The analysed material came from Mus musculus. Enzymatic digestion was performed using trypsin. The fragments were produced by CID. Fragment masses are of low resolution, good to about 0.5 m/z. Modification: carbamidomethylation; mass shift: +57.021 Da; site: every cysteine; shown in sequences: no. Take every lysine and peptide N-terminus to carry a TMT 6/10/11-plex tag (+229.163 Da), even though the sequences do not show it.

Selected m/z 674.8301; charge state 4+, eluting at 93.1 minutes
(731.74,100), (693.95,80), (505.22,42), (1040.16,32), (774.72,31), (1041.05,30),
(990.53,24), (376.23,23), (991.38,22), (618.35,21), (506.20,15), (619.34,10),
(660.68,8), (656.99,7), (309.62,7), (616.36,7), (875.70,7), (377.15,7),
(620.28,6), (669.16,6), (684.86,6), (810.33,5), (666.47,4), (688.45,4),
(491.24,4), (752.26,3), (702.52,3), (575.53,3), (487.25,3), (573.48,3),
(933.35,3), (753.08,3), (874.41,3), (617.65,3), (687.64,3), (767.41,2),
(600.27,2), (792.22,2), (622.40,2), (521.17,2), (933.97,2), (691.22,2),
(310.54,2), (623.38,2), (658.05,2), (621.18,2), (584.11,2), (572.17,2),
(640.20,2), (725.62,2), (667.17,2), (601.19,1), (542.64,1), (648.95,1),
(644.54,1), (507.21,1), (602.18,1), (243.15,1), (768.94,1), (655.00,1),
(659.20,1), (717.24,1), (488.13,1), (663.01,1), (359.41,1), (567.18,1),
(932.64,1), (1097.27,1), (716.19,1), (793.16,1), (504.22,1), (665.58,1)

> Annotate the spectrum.
y1	376.23
y2	505.22
y3	618.35
y3 2+	309.62
b12 2+	752.26
b16 2+	990.53
b17 2+	1040.16
y2-H2O	487.25
y3-H2O	600.27
a4	616.36
y1 isotope	377.15
y2-H2O isotope	488.13
y2 isotope	506.20
y3 isotope	619.34

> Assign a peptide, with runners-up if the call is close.
#1 ESVVSGDDRAEEDMDDVLEK, firm

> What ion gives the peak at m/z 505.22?
The ion y2 gives the peak at m/z 505.22; it corresponds to the last 2 residues (EK), charge 1+.